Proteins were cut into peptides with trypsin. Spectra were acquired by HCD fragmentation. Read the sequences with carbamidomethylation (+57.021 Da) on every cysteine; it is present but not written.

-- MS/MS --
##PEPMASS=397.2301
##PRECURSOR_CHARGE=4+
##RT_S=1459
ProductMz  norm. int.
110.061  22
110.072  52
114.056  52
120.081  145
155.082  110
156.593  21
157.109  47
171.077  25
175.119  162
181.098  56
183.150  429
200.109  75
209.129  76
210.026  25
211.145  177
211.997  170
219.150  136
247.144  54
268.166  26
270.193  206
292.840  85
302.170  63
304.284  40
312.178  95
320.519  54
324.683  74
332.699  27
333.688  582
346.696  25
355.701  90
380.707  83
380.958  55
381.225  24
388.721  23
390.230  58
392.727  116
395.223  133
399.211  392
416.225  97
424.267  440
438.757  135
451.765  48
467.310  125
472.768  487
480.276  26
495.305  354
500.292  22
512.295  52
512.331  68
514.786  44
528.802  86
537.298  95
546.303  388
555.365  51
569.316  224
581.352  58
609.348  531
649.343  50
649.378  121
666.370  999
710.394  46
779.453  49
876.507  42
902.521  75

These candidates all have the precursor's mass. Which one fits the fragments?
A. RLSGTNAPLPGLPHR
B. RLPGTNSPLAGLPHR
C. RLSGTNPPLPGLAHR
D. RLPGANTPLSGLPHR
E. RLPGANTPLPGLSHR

The answer is E. Matches (b and y ions) = 5 for A, 5 for B, 4 for C, 17 for D and 21 for E.

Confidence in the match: 0.99
Annotated peaks: {"imm H": 110.072, "internal PG": 155.082, "y2^2+": 156.593, "y1-H2O": 157.109, "y1": 175.119, "internal LP-CO": 183.150, "y3^2+": 200.109, "internal LP": 211.145, "internal LPG": 268.166, "b2": 270.193, "y8^3+": 292.840, "y2": 312.178, "y6-H2O^2+": 324.683, "y6^2+": 333.688, "b7-H2O^2+": 346.696, "b7^2+": 355.701, "y7-H2O^2+": 381.225, "y7^2+": 390.230, "p-H2O^4+": 392.727, "b8-H2O^2+": 395.223, "y3": 399.211, "b4": 424.267, "y8^2+": 438.757, "b9-H2O^2+": 451.765, "a5": 467.310, "y9-H2O^2+": 480.276, "b5": 495.305, "b10-H2O^2+": 500.292, "y4": 512.295, "b11-H2O^2+": 528.802, "y10-H2O^2+": 537.298, "y10^2+": 546.303, "y5": 569.316, "a6": 581.352, "b6": 609.348, "y6-NH3": 649.343, "y6": 666.370, "b7": 710.394, "y7": 779.453, "y8": 876.507, "b9-H2O": 902.521}